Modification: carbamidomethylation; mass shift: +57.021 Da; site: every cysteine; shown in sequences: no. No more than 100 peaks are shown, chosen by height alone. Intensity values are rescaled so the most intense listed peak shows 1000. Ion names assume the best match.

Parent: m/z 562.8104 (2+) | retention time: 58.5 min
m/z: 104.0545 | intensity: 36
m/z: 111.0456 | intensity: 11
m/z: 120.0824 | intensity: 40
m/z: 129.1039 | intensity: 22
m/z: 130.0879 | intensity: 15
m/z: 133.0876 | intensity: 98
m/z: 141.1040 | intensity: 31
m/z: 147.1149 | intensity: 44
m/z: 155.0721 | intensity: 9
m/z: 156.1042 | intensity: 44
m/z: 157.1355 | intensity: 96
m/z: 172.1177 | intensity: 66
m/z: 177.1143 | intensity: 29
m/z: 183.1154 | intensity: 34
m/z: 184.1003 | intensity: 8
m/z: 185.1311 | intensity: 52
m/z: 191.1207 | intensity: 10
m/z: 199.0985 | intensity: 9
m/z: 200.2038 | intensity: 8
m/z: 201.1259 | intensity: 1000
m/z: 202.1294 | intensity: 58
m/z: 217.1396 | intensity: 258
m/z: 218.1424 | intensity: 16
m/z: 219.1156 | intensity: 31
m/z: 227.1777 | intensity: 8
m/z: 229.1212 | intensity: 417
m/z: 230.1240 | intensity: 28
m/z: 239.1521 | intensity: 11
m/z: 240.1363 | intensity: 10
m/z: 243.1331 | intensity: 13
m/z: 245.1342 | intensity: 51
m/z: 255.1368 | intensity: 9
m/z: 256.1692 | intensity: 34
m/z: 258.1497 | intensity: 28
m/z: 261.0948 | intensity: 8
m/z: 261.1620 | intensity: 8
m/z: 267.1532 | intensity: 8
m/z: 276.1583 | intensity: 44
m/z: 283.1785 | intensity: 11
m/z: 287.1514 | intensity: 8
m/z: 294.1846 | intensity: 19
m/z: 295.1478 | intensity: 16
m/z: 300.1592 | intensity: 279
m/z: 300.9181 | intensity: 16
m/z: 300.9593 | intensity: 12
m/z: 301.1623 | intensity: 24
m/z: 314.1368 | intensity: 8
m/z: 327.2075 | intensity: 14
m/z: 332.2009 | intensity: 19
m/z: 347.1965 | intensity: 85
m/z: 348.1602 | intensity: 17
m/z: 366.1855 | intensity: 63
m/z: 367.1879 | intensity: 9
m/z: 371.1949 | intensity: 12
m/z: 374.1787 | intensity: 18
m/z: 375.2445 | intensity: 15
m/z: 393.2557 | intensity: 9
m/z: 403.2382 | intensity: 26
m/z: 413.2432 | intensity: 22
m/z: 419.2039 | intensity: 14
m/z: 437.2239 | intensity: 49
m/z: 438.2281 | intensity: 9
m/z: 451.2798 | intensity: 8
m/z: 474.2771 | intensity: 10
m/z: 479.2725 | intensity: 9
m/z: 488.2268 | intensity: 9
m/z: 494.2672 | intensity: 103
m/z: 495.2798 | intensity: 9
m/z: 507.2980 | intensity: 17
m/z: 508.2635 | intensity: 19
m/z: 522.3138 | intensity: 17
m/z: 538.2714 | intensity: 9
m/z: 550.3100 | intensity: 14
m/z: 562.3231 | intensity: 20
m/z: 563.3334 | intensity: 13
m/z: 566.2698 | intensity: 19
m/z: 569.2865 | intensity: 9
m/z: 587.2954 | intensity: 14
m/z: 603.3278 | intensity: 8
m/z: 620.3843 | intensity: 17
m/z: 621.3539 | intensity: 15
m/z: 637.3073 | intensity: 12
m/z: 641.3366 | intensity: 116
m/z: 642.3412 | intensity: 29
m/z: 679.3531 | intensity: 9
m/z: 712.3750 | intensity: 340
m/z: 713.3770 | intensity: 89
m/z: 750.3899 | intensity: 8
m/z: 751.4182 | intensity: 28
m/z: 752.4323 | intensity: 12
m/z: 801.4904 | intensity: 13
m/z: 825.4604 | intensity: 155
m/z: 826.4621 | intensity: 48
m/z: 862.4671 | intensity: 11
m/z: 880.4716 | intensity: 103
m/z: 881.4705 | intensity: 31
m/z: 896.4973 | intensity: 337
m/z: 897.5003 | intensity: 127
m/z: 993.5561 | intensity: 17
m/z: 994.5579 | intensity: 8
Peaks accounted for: y1 = 147.1149; y2 = 276.1583; y3 = 347.1965; y4 = 494.2672; y5 = 641.3366; y6 = 712.3750; y7 = 825.4604; y8 = 896.4973; b2 = 229.1212; b3 = 300.1592; b4 = 413.2432; y1-H2O = 129.1039; y1-NH3 = 130.0879; y2-H2O = 258.1497; a2 = 201.1259; int IA-CO = 157.1355; int IA = 185.1311; int AF-CO = 191.1207; int AF = 219.1156; int AIA = 256.1692; int FF-CO = 267.1532; int FF = 295.1478; int IAF = 332.2009; int FAE = 348.1602; int AFF = 366.1855; int AIAF = 403.2382; int AFFA = 437.2239; int IAFF = 479.2725; imm. F = 120.0824; a2 iso1 = 202.1294; b2 iso1 = 230.1240; b3 iso1 = 301.1623; int AFF iso1 = 367.1879; int AFFA iso1 = 438.2281; y5 iso1 = 642.3412; y6 iso1 = 713.3770; y7 iso1 = 826.4621; y8 iso1 = 897.5003
Leading candidate: DIAIAFFAEK
Estimated probability: 0.99
Mods: none
Formula: C54H81N11O15
Calculated monoisotopic mass: 1123.5914 Da
Explained intensity: 73%
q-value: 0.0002
Protein's organism: Carnobacterium maltaromaticum
Measured neutral mass: 1123.606 Da
Order taken from the database: D1-I2
Another precursor seems to contribute: MIEMLNVFK, charge 2, m/z 562.80; its peaks: b2 = 245.1342; y2 = 294.1846; b3 = 374.1787; y3 = 393.2557; y4 = 507.2980; y5 = 620.3843; y7 = 880.4716; y8 = 993.5561

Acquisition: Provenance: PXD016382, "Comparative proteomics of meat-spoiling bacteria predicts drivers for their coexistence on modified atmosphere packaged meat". Conditions of this sample: material: bacterial cells; medium: meat simulation medium; time: exponential growth phase. Protease for the digest: trypsin. Tandem mass spectra were obtained on Q Exactive HF-X by means of HCD fragmentation.